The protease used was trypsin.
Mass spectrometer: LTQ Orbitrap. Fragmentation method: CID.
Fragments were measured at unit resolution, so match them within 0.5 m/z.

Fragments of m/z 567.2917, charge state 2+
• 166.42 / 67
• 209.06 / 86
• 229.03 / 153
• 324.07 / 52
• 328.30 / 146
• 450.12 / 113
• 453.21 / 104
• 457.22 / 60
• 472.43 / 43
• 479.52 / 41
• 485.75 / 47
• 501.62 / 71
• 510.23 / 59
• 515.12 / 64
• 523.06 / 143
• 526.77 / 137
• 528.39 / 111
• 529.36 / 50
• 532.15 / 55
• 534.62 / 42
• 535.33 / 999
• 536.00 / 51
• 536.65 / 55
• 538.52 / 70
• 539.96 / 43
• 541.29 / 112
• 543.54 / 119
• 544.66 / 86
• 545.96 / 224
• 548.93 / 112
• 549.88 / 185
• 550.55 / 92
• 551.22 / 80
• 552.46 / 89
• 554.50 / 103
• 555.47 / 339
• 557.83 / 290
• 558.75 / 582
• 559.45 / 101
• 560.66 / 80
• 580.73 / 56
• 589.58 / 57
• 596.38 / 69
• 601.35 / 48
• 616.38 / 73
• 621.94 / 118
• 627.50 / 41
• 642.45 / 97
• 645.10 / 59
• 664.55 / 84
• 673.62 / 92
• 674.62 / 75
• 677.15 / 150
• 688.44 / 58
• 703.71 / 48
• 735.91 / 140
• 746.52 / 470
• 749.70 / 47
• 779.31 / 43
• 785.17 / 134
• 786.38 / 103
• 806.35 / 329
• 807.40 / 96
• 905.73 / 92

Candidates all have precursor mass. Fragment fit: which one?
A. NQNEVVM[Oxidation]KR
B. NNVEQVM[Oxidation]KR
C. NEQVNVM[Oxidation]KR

Candidate B, NNVEQVM[Oxidation]KR.

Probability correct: 98%
Annotated peaks: 229.03 is b2, 328.30 is b3, 450.12 is y3, 453.21 is y7^2+, 457.22 is b4, 510.23 is y8^2+, 532.15 is y4-NH3, 677.15 is y5, 806.35 is y6, 807.40 is y6 isotope